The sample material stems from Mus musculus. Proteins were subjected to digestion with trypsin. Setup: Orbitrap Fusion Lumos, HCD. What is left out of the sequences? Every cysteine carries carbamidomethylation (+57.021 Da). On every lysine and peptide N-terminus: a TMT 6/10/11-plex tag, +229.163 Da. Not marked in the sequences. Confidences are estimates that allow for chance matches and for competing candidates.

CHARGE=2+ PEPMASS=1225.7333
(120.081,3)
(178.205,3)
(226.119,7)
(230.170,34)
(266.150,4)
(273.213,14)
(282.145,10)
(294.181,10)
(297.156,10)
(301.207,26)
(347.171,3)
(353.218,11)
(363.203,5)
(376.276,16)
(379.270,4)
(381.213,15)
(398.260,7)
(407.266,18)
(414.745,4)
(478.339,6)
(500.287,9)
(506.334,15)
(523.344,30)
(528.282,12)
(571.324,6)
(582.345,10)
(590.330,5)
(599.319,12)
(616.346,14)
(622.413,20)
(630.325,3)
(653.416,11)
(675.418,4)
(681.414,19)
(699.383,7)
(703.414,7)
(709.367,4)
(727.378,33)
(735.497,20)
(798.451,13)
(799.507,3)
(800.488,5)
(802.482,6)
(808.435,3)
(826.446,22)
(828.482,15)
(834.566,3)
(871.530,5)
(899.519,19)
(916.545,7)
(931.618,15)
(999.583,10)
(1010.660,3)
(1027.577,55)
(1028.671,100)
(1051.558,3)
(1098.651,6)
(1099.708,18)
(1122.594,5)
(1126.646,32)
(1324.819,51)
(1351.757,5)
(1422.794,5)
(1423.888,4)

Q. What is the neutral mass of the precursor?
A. Using (m/z − 1.00728) × 2, the mass is 2449.452 Da.

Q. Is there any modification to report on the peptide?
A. No, nothing to report.

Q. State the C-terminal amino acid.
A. Residue: lysine (K).

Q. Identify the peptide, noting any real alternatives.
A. APPSVFAQVPQAPPVLVFK, very high

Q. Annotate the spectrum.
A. 120.081 (immonium F) | 226.119 (internal PQ) | 230.170 (tag ion) | 266.150 (internal APP) | 273.213 (a_1+) | 282.145 (internal PPS) | 294.181 (internal PPV) | 297.156 (internal PQA) | 301.207 (b_1+) | 347.171 (internal FAQ) | 376.276 (y_1+) | 381.213 (internal PPSV) | 398.260 (b_2+) | 407.266 (internal PPVL) | 506.334 (internal PPVLV) | 523.344 (y_2+) | 528.282 (internal PPSVF) | 582.345 (b_4+) | 590.330 (internal PQAPPV) | 599.319 (internal PPSVFA) | 622.413 (y_3+) | 630.325 (internal PSVFAQ) | 653.416 (a_5+) | 681.414 (b_5+) | 735.497 (y_4+) | 800.488 (a_6+) | 828.482 (b_6+) | 834.566 (y_5+) | 899.519 (b_7+) | 931.618 (y_6+) | 999.583 (a_8+) | 1027.577 (b_8+) | 1028.671 (y_7+) | 1098.651 (a_9+) | 1099.708 (y_8+) | 1126.646 (b_9+) | 1324.819 (y_10+) | 1351.757 (b_11+) | 1422.794 (b_12+) | 1423.888 (y_11+)

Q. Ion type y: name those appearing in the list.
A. y1, y2, y3, y4, y5, y6, y7, y8, y10 and y11.

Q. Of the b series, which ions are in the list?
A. b1, b2, b4, b5, b6, b7, b8, b9, b11 and b12.